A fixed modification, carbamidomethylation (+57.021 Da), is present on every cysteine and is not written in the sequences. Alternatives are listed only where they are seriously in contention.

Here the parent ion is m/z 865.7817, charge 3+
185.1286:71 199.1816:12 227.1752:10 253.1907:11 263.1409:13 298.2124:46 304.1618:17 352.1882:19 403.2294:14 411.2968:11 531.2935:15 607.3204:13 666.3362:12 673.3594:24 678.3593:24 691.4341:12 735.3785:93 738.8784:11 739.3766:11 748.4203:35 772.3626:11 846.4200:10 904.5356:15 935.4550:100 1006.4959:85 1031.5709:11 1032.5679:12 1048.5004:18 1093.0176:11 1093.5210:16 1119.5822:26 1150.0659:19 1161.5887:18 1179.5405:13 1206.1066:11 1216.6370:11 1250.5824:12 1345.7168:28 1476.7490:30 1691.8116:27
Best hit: ALLLENIHPSAGEMLAAEGFQVER
Chance of being right: 99%
Modifications: none
Formula: C114H183N31O36S
Calculated mass: 2594.3163 Da
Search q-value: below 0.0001
Protein match: D-3-phosphoglycerate dehydrogenase (serA, Q1CYP3)
Location: 22-45
Protein's organism: Myxococcus xanthus
Observed mass: 2594.323 Da
Peaks accounted for:
935.46 → y(8)
735.38 → y(6)
1006.50 → y(9)
185.13 → b(2)
298.21 → b(3)
1476.75 → b(14)
1345.72 → b(13)
1691.81 → y(16)
1119.58 → y(10)
678.36 → y(5)
673.36 → b(13)^2+
304.16 → y(2)
1093.52 → y(20)^2+ M+1
531.29 → y(4)
904.54 → b(8)
403.23 → y(3)
199.18 → int. LL-CO
739.38 → b(14)^2+ M+1
411.30 → b(4)
1093.02 → y(20)^2+
738.88 → b(14)^2+
1206.11 → y(22)^2+
227.18 → int. LL

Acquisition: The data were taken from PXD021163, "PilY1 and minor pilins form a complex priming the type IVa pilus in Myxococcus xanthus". The sample comes from Myxococcus xanthus DK 1622. Experimental condition: strain: DK1622 derivative. Digestion protease: trypsin. Which instrument? Q Exactive.